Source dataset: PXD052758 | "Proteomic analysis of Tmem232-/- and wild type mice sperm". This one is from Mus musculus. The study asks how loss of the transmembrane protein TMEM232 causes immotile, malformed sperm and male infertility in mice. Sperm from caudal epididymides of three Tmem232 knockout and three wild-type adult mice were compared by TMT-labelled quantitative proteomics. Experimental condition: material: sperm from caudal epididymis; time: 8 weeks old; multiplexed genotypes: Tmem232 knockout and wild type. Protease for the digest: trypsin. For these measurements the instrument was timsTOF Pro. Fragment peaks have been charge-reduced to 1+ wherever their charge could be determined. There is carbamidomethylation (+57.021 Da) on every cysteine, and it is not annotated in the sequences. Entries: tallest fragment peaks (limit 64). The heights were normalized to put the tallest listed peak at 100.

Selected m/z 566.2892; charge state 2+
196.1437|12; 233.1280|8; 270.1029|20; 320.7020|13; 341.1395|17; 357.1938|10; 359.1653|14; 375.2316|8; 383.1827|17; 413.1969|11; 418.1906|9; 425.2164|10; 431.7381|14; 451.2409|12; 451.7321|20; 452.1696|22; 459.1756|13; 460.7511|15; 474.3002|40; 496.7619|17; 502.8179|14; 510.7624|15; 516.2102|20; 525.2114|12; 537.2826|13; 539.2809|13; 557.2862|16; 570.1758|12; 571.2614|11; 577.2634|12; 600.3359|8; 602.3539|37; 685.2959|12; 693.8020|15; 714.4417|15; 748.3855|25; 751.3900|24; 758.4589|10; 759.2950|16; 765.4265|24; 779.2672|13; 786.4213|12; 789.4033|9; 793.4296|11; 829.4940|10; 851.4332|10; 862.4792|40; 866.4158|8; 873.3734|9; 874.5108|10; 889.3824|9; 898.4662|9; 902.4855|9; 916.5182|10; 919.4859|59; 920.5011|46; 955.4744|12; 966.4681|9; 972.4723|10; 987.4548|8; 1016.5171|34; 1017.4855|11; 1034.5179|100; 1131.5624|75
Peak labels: 375.2316 = y3 +SLR | 474.3002 = y4 +V | 602.3539 = y5 +Q | 765.4265 = y6 +Y | 862.4792 = y7 +P | 431.7381 = y7²⁺ | 919.4859 = y8 +G | 1034.5179 = y9 +D | 270.1029 = b3 +PDG | 748.3855 = y6-NH3 | 451.2409 = y8-H2O²⁺ | 451.7321 = y8-NH3²⁺ | 1016.5171 = y9-H2O | 1017.4855 = y9-NH3 | 557.2862 = parent-H2O²⁺ | 1131.5624 = parent
Proposed peptide: PDGPYQVSLR (99%)
Modifications: none
Calculated mass: 1130.5720 Da
Backbone bonds with an ion: 7 of 9
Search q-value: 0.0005
Precursor neutral mass: 1130.564 Da